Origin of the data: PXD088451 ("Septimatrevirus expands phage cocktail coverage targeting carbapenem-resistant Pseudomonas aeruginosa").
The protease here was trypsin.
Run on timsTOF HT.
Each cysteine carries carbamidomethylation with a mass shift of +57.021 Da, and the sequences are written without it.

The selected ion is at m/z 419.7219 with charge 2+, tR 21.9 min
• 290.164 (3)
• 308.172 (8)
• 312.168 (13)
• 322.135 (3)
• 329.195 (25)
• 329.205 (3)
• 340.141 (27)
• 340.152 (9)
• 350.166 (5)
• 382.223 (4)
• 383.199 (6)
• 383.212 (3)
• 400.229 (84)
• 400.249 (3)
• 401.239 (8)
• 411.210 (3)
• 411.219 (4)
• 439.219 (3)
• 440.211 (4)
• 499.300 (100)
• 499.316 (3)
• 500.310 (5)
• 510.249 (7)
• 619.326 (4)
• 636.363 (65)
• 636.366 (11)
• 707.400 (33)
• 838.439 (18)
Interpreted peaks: y3 +PGR = 329.195, y4 +A = 400.229, y5 +V = 499.300, y6 +H = 636.363, y7 +A = 707.400, b3 +MAH = 340.141, b4 +V = 439.219, b5 +A = 510.249, y3-NH3 = 312.168, y4-H2O = 382.223, y4-NH3 = 383.199, y6-NH3 = 619.326, b3-H2O = 322.135, a4 = 411.219, precursor-NH3²⁺ = 411.210, precursor = 838.439, int(AHV) = 308.172
Ranked matches:
1. MAHVAPGR (prob. 0.99)
Modified residues: none; Chemical formula: C35H59N13O9S; Explained intensity: 88%; Cleavages seen: 5 of 7; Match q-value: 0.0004